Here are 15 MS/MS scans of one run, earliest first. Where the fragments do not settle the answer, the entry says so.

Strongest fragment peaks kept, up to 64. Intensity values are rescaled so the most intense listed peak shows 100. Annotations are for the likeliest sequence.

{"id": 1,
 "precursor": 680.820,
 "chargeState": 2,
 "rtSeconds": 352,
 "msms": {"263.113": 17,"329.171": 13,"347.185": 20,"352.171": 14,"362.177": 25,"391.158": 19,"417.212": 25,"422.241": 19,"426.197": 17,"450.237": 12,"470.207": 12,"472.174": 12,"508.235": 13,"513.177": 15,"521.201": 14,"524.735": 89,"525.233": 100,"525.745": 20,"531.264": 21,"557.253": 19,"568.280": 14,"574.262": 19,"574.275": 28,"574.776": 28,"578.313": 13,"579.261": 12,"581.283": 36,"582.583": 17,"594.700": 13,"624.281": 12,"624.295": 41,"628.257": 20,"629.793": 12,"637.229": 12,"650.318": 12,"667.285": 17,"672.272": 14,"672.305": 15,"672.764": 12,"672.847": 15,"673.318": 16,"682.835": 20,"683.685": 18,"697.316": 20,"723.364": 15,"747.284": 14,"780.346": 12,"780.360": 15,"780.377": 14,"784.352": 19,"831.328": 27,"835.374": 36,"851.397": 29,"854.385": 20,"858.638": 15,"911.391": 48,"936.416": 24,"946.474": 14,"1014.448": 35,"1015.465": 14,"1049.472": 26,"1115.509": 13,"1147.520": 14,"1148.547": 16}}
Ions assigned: 347.185 = y3 +EAK, 581.283 = y5 +AY, 854.385 = y8 +ASN(+0.98), 911.391 = y9 +G, 524.735 = y10^2 +H, 1147.520 = y11 +V, 574.275 = y11^2, 450.237 = b4, 578.313 = b6 +GA, 780.360 = b8 +SN(+0.98), 851.397 = b9 +A, 426.197 = b9^2, 1014.448 = b10 +Y, 672.305 = precursor-NH3^2, 525.233 = y10^2 isotope, 574.776 = y11^2 isotope
Best hit: NVVHGASN(+0.98)AYEAK
How sure: 0.99
Molecular formula: C58H89N17O21; Theoretical neutral mass: 1359.6419 Da; Cleavages seen: 8 of 12

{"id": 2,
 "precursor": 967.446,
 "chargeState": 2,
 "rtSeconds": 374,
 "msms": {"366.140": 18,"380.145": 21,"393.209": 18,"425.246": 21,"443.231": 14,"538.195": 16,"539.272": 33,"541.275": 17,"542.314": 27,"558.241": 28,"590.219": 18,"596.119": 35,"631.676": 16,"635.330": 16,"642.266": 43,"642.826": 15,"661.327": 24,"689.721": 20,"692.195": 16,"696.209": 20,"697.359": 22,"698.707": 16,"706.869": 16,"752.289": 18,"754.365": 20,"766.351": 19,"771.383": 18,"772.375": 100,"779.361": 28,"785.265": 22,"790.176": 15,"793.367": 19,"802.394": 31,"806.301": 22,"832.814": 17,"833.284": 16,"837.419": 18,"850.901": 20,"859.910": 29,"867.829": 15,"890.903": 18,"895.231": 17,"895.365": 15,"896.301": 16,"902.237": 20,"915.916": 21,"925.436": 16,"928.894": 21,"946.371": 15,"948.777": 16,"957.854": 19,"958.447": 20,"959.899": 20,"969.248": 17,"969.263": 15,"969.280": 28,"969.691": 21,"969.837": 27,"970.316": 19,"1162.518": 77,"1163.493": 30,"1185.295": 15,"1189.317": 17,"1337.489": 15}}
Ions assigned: 1162.518 = y10, 802.394 = y14^2, 859.910 = y15^2 +N(+0.98), 558.241 = b5, 772.375 = b7 +TI, 850.901 = y15-H2O^2, 642.266 = b6-NH3, 754.365 = b7-H2O, 958.447 = precursor-H2O^2
Best hit: SQN(+0.98)QVTIPSQDQEHGHK
How sure: 0.40

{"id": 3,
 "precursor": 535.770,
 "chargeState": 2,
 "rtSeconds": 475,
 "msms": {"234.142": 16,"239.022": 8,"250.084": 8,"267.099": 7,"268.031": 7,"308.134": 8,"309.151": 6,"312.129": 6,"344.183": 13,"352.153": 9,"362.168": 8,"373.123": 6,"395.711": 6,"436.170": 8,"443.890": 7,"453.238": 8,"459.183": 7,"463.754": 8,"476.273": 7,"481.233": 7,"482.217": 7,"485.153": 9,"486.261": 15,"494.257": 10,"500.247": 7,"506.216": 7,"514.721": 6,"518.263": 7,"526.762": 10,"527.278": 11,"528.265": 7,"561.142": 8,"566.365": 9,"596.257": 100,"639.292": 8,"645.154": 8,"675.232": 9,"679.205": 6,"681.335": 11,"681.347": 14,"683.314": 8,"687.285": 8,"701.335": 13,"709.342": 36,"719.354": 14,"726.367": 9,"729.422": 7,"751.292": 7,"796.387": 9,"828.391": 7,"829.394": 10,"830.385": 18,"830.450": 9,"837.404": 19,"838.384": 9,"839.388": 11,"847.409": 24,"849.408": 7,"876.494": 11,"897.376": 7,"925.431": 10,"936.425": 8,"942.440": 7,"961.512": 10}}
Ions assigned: none
Best hit: unknown

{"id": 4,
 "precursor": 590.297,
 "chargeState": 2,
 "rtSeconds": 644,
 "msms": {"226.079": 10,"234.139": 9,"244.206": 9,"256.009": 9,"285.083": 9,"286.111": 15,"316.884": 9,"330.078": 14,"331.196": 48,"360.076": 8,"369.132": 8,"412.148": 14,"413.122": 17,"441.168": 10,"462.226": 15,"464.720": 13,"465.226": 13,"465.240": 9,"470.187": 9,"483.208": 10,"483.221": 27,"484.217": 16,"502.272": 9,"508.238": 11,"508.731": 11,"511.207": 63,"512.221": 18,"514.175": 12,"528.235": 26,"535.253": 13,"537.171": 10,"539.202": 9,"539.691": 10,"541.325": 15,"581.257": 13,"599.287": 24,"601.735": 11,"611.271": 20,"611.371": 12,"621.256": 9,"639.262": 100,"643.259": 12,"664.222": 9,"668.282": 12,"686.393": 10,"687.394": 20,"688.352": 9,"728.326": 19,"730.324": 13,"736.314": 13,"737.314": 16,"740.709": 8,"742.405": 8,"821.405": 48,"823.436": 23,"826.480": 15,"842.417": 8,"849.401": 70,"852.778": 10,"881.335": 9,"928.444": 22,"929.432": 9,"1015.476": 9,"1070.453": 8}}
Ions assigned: 234.139 = y2 +SK, 331.196 = y3 +P, 541.325 = y5 +PL, 226.079 = b2 +QD(-18.01), 412.148 = b4 +EG, 511.207 = b5 +V, 639.262 = b6 +Q, 736.314 = b7 +P, 849.401 = b8 +L, 621.256 = b6-H2O, 928.444 = b9-H2O, 929.432 = b9-NH3, 1015.476 = b10-H2O, 611.271 = a6, 821.405 = a8
Best hit: QD(-18.01)EGVQPLPSK
How sure: 0.35
Runners-up: QDE(-18.01)GVQPLPSK 0.30
Positional isomers that this scan does not fully resolve.

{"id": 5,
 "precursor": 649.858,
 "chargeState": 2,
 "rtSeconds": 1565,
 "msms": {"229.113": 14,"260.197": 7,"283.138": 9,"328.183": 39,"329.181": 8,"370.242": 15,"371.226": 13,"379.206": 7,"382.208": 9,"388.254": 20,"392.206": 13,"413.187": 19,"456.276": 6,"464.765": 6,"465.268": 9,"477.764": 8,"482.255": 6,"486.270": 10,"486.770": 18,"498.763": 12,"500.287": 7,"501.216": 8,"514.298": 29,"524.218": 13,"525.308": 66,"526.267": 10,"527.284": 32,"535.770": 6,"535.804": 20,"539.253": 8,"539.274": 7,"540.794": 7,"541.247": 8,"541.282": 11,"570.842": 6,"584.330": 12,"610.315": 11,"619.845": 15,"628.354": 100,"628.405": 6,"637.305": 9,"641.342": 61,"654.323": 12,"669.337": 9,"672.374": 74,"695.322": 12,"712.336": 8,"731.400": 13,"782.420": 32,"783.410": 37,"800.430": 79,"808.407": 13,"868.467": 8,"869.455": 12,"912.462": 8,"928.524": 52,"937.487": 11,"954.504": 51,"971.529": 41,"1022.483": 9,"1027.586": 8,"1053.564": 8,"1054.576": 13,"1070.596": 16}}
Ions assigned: 260.197 = y2 +IK, 388.254 = y3 +Q, 525.308 = y4 +H, 672.374 = y5 +F, 800.430 = y6 +Q, 971.529 = y7 +K(+43.01), 486.270 = y7^2, 1070.596 = y8 +V, 535.804 = y8^2, 229.113 = b2 +DL, 328.183 = b3 +V, 370.242 = y3-H2O, 371.226 = y3-NH3, 783.410 = y6-NH3, 392.206 = y6-NH3^2, 954.504 = y7-NH3, 1053.564 = y8-NH3, 527.284 = y8-NH3^2, 482.255 = b4-NH3, 610.315 = b5-NH3, 1022.483 = b8-NH3, 641.342 = precursor-NH3^2, 379.206 = int. HQI, 413.187 = int. QFH, 526.267 = int. FHQI, 541.247 = int. QFHQ
Best hit: DLVK(+43.01)QFHQIK
How sure: 0.90
Molecular formula: C59H95N17O16; Theoretical neutral mass: 1297.7143 Da; Cleavages seen: 7 of 9

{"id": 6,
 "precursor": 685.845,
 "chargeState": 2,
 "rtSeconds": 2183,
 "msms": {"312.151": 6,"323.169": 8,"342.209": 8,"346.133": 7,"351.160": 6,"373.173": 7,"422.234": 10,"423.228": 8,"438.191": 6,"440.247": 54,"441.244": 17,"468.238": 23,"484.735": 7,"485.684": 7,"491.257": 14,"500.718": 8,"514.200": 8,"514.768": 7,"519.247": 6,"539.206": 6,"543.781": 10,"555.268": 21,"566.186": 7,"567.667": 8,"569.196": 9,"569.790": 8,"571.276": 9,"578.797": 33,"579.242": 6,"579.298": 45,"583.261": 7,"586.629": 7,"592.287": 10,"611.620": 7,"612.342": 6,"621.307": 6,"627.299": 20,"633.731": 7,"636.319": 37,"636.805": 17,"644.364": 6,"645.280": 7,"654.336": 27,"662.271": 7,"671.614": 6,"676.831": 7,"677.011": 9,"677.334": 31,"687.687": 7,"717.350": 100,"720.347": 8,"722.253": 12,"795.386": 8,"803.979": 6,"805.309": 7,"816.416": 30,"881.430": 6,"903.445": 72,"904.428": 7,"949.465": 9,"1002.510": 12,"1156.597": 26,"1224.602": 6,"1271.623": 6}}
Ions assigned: 491.257 = y4, 717.350 = y6 +PE, 816.416 = y7 +V, 903.445 = y8 +S, 1002.510 = y9 +V, 1156.597 = y11 +AT(-18.01), 578.797 = y11^2, 1271.623 = y12 +D, 636.319 = y12^2, 468.238 = b5, 555.268 = b6 +S, 654.336 = b7 +V, 1224.602 = b12, 569.790 = y11-H2O^2, 627.299 = y12-H2O^2, 351.160 = b4-H2O, 949.465 = b10-H2O, 440.247 = a5, 676.831 = precursor-H2O^2, 677.334 = precursor-NH3^2, 579.298 = y11^2 isotope
Best hit: VDAT(-18.01)VSVPESWAK
How sure: 0.85
Molecular formula: C62H95N15O20; Theoretical neutral mass: 1369.6878 Da; Cleavages seen: 8 of 12

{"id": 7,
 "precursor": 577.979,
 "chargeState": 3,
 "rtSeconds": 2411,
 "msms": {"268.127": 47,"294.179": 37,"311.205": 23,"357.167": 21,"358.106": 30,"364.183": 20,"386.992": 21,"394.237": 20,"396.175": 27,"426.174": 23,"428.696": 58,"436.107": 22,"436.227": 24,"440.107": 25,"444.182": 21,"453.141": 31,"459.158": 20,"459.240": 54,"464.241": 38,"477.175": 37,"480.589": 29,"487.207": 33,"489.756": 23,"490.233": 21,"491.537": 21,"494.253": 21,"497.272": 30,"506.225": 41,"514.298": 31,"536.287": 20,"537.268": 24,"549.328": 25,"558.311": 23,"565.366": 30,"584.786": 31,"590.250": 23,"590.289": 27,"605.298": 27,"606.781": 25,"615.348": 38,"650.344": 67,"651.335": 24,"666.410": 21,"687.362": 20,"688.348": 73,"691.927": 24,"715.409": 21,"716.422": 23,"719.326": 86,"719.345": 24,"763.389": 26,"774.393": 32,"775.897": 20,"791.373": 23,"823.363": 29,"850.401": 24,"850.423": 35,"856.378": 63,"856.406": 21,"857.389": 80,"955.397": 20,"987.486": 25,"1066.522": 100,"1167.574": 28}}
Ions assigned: 590.289 = y4, 719.345 = y5 +E, 856.406 = y6 +H, 428.696 = y6^2, 1066.522 = y8 +PI, 1167.574 = y9 +T, 565.366 = b6, 666.410 = b7 +T
Best hit: IVS(-18.01)GIITPIHEQWEK
How sure: 0.35

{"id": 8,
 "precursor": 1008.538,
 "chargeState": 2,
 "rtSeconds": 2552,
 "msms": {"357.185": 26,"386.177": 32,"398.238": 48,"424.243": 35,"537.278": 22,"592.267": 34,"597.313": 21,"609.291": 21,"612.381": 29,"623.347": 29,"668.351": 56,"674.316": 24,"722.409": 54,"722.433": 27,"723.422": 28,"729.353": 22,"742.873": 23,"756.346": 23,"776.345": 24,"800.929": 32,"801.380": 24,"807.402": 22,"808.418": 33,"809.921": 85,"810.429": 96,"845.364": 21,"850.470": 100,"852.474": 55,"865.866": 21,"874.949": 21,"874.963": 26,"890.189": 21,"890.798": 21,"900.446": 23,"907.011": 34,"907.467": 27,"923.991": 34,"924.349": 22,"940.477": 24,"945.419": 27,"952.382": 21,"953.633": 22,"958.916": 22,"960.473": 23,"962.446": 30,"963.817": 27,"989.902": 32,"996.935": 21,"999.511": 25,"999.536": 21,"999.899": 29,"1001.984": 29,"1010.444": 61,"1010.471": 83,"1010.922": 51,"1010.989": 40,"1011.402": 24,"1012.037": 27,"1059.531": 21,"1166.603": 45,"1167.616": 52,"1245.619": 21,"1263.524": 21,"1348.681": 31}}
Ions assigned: none
Best hit: no confident match

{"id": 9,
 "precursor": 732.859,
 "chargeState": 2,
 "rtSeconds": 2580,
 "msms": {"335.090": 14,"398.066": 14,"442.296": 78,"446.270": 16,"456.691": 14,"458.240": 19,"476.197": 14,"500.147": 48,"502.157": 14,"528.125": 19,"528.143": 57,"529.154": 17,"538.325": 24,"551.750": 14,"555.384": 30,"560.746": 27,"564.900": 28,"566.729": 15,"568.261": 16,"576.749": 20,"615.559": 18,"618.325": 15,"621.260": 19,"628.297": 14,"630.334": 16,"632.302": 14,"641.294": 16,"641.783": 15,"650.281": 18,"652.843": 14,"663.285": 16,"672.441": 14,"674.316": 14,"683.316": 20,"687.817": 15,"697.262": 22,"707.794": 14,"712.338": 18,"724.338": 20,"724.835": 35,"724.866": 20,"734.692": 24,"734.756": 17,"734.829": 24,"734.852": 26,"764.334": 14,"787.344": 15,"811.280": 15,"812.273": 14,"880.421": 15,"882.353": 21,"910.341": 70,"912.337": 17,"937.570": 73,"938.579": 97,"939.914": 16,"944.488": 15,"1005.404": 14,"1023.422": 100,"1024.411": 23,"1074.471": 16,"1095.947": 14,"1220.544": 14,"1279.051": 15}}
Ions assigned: 442.296 = y4, 555.384 = y5 +L, 937.570 = y8 +PWV, 528.143 = b4, 811.280 = b6 +PW, 910.341 = b7 +V, 1023.422 = b8 +L, 560.746 = b9^2 +P, 1005.404 = b8-H2O, 551.750 = b9-H2O^2, 500.147 = a4, 724.338 = precursor-NH3^2
Best hit: DDC(+57.02)HPWVLPVVK
How sure: 0.65

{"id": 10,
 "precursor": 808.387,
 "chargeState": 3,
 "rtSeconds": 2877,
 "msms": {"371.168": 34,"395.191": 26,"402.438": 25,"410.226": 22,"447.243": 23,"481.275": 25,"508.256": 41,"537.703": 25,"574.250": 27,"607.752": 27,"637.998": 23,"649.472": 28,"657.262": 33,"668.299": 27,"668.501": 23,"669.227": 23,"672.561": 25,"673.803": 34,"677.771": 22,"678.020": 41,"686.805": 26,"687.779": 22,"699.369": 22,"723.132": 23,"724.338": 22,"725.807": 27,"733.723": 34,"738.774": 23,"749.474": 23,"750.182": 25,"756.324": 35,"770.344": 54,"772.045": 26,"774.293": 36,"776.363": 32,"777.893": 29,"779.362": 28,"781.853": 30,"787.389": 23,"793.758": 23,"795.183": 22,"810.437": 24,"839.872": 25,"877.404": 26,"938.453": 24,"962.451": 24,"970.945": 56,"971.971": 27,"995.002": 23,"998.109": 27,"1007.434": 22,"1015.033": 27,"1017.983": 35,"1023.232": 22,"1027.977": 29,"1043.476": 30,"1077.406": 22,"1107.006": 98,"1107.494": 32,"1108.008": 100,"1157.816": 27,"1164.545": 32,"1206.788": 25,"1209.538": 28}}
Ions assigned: 657.262 = y5, 756.324 = y6 +V, 1007.434 = y8 +HN, 1107.006 = y19^2, 371.168 = b3 +PLC(+57.02), 770.344 = b7, 1043.476 = b19^2, 607.752 = y10-NH3^2, 1017.983 = y18-H2O^2
Best hit: PLC(+57.02)IDGNPVLLSHHNVM(+15.99)GDYR
How sure: 0.40

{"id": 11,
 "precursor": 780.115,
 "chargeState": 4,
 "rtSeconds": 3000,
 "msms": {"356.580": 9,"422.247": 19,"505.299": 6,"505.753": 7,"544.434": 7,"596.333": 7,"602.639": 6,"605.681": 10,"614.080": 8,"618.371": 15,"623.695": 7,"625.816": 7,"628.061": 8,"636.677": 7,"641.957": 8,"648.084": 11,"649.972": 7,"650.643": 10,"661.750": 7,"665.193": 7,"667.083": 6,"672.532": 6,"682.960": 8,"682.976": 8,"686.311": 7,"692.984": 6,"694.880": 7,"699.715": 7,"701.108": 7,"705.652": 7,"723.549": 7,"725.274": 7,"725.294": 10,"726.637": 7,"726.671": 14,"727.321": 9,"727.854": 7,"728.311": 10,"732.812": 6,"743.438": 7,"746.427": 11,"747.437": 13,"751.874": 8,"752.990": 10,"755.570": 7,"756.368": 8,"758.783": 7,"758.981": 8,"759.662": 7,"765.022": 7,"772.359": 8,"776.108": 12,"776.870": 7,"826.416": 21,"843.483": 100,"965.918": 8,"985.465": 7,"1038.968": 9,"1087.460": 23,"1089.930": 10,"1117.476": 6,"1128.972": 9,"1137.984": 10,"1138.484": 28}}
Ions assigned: 505.299 = y5, 618.371 = y6 +L, 746.427 = y8 +GA, 843.483 = y9 +P, 422.247 = y9^2, 826.416 = b7, 1087.460 = b18^2, 1137.984 = b19^2 +T, 758.981 = b19^3, 1128.972 = b19-H2O^2
Best hit: LC(+57.02)DRPLAPS(+79.97)PPKLC(+57.02)EDDETPGALSGLTK
How sure: 0.45

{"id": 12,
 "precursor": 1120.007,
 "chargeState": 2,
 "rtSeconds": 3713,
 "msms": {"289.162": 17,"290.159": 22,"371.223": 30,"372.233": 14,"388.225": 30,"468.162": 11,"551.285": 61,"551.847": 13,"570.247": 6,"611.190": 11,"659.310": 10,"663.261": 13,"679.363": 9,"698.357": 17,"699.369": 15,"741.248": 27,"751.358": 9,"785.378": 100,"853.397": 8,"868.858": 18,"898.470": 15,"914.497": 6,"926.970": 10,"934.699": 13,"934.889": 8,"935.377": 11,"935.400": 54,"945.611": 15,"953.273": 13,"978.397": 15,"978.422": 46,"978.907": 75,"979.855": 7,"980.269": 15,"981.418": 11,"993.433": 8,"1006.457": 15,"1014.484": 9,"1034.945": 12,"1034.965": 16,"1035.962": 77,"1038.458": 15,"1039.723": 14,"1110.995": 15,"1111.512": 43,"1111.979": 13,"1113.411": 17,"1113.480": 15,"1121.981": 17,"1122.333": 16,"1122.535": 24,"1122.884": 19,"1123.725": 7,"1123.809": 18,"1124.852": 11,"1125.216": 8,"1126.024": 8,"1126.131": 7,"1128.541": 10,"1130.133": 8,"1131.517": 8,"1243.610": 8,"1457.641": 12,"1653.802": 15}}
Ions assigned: 289.162 = y2 +NR, 388.225 = y3 +V, 551.285 = y4 +Y, 698.357 = y5 +F, 785.378 = y6 +S, 898.470 = y7 +L, 1128.541 = y9 +DD, 934.889 = y16^2, 978.422 = y17^2 +S, 1034.965 = y18^2 +I, 371.223 = b4, 751.358 = b8, 1111.512 = b11 +C(+57.02)SI, 1110.995 = precursor-H2O^2
Best hit: AVISPD(-18.01)GEC(+57.02)SIDDLSFYVNR
How sure: 0.35
Runners-up: AVISPDGE(-18.01)C(+57.02)SIDDLSFYVNR 0.25; AVISPDGEC(+57.02)S(-18.01)IDDLSFYVNR 0.20
Positional isomers that this scan does not fully resolve.

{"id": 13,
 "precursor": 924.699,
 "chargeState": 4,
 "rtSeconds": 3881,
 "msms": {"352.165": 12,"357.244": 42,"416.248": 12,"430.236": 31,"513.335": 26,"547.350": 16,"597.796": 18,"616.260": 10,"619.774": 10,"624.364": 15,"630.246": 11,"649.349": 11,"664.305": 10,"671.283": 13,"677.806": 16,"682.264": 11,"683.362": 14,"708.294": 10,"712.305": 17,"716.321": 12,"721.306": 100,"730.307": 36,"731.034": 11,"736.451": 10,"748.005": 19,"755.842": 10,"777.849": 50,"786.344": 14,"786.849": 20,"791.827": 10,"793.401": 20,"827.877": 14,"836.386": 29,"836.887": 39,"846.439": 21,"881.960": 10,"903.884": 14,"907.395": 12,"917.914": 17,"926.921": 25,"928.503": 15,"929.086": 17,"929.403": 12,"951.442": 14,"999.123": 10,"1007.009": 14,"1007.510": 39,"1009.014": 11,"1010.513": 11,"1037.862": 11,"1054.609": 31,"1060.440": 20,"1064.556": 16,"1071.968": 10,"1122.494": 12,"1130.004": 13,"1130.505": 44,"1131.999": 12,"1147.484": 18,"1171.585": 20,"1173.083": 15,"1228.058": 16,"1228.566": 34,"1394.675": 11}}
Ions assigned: 357.244 = y3 +PLK, 1007.009 = y18^2, 1171.585 = y21^2 +SEI, 430.236 = b4, 846.439 = b8, 597.796 = b11^2 +YGQ, 677.806 = b12^2 +C(+57.02)
Best hit: TATRPGVYYGQC(+57.02)SEIC(+57.02)GANHSFM(+15.99)PIVAELIPLK
How sure: 0.60

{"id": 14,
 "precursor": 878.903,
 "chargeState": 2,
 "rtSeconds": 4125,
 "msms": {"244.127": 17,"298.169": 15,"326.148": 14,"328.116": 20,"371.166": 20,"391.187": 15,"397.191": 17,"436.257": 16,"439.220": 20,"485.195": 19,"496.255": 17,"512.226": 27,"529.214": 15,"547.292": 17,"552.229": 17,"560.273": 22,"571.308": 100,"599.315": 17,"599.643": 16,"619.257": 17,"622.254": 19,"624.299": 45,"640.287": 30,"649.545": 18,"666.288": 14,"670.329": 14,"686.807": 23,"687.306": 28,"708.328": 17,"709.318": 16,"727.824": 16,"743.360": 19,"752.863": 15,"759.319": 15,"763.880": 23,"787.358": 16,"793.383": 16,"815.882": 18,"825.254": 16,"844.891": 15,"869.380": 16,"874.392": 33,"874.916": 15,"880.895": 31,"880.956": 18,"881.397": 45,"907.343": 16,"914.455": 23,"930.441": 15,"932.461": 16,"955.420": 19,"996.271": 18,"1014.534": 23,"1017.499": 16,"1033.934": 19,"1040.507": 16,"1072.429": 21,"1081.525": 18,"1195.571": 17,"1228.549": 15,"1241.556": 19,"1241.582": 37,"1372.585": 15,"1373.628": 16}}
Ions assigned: 763.880 = y14^2, 328.116 = b3 +DDP, 512.226 = b5 +AL, 640.287 = b6 +Q, 787.358 = b7 +F, 874.392 = b8 +S, 1228.549 = y11-NH3
Best hit: DDPALQFSPSELGFPH
How sure: 0.55

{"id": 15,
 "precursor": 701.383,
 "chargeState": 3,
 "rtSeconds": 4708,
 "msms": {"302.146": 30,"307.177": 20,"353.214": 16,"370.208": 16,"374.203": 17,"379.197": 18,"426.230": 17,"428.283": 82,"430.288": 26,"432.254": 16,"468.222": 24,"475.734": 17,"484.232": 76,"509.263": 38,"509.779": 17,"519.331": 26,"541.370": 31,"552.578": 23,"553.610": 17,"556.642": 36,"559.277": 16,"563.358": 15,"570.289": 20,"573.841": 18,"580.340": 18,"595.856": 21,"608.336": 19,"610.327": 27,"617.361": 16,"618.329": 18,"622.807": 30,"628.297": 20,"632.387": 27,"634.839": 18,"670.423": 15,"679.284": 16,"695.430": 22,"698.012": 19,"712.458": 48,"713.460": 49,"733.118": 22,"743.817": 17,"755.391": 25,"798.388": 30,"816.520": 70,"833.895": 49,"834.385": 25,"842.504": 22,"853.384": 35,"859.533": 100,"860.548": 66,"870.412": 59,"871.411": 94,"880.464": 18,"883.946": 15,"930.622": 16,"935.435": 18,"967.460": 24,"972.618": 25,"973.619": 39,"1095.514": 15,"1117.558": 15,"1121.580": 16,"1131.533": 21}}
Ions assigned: 428.283 = y4, 541.370 = y5 +L, 712.458 = y6 +K(+43.01), 859.533 = y7 +F, 972.618 = y8 +L, 426.230 = b4, 755.391 = b7 +TVE, 870.412 = b8 +D, 967.460 = b9 +P, 695.430 = y6-NH3, 842.504 = y7-NH3, 880.464 = y15-H2O^2, 307.177 = b3-H2O, 509.263 = b5-H2O, 608.336 = b6-H2O, 853.384 = b8-NH3, 374.203 = int. PYL, 432.254 = int. LFK(+43.01)
Best hit: NPLTTVEDPYLFK(+43.01)LPALK
How sure: 0.90
Molecular formula: C99H156N22O28; Theoretical neutral mass: 2101.1459 Da; Cleavages seen: 9 of 17

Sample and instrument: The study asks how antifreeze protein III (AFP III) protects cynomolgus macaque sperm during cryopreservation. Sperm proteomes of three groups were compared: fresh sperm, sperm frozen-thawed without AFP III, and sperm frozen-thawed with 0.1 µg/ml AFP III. Recorded for this sample: organism: Macaca fascicularis; material: sperm. Peptides were produced with trypsin as the protease. Note that the instrument was timsTOF Pro.